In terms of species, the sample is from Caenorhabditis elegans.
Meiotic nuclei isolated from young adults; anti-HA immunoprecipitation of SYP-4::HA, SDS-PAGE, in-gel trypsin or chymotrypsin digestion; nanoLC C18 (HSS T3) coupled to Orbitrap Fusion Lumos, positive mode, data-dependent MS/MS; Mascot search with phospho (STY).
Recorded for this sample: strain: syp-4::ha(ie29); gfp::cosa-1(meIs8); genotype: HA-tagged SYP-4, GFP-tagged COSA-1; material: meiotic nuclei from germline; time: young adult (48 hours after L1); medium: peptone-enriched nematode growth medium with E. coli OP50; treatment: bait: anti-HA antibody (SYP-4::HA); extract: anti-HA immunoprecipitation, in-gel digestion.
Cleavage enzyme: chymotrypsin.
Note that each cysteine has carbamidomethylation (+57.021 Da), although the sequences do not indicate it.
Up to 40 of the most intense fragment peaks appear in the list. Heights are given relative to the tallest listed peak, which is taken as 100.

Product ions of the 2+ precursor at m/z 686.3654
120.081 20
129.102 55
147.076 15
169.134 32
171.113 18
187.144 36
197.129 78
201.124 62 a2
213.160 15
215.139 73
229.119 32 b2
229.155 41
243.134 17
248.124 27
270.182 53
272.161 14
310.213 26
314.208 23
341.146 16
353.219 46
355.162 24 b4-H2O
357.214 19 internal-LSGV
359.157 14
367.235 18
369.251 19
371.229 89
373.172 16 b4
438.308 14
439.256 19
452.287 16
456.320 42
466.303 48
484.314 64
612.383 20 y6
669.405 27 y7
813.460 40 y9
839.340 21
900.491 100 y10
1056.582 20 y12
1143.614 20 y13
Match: DLSGVSGSGPGGRIL
How sure: very strong
Modified residues: none; Error: +0.6 ppm; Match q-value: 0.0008; Organism: Caenorhabditis elegans; Residues whose order the peaks leave open: D1-L2, G7-S8, P10-L15